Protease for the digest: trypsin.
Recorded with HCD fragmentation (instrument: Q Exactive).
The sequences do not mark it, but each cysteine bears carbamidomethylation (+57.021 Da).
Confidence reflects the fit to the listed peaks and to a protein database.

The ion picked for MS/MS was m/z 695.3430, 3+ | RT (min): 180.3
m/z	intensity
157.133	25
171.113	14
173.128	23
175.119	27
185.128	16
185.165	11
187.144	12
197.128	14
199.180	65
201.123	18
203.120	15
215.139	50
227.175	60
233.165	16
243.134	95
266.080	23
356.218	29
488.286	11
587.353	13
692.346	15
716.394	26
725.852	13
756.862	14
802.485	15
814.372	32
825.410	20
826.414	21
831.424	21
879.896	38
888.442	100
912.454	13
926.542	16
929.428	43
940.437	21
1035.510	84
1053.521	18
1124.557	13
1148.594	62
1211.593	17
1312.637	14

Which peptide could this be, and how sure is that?
* LLVMDEATSALDYETERK (prob. 99%)

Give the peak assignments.
199.18 a2, 227.18 b2, 692.35 y12^2+, 756.86 y13^2+, 814.37 y14^2+, 825.41 y6, 826.41 y6 M+1, 879.90 y15^2+, 929.43 y16^2+, 940.44 y7, 1035.51 y8-H2O, 1053.52 y8, 1124.56 y9, 1211.59 y10, 1312.64 y11

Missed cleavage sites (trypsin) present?
The sequence shows 1: after R17.

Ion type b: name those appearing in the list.
b2.

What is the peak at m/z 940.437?
m/z 940.437, ion y7, the last 7 residues (DYETERK), charge 1+.